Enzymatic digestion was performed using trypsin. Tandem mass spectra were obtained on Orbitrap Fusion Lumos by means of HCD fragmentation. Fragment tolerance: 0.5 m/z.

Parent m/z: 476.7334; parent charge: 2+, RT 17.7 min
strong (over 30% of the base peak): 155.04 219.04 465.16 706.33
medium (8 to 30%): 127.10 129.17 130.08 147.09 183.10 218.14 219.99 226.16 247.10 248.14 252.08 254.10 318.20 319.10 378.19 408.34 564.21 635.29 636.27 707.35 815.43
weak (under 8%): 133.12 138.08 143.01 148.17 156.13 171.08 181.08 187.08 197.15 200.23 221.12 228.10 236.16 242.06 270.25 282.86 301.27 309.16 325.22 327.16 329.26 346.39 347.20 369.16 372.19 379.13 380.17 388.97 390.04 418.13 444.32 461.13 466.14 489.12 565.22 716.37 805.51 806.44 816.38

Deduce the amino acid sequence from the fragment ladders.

Precursor m/z = 476.7334, charge = 2+, neutral mass = 951.452 Da.

Reading from the C-terminal end, the y series starts at water plus a proton (19.018):
y1 147.09: +128.07 = K/Q
y2 218.14: +71.05 = A
y3 378.19: +160.05 = C(+57.02)
y4 465.16: +86.97 = S
y5 564.21: +99.05 = V
y6 635.29: +71.08 = A
y7 706.33: +71.04 = A
y8 805.51: +99.18 = V
MH+ minus the last y ion: 146.95 = a mass that would fit F, or M(+15.99)

b series from the N-terminal end, starting value H+ (1.007):
b2 247.10: +246.09 = maybe D + M, or F + V, or M(+15.99) + V; order not shown
b3 318.20: +71.10 = A

That gives <gap 146.95>VAAVSC[+57.0215]A(K/Q); these steps do not settle the rest.

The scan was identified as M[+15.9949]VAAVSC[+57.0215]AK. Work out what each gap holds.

146.95 = M[+15.9949] (calculated 147.035)
Its calculated mass is 951.452 Da, and the precursor gives 951.452.

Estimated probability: 0.99
Fragment assignments: 129.17 y1-H2O | 130.08 y1-NH3 | 147.09 y1 | 218.14 y2 | 219.04 a2 | 247.10 b2 | 318.20 b3 | 378.19 y3 | 379.13 y3 M+1 | 465.16 y4 | 466.14 y4 M+1 | 564.21 y5 | 565.22 y5 M+1 | 635.29 y6 | 636.27 y6 M+1 | 706.33 y7 | 707.35 y7 M+1 | 805.51 y8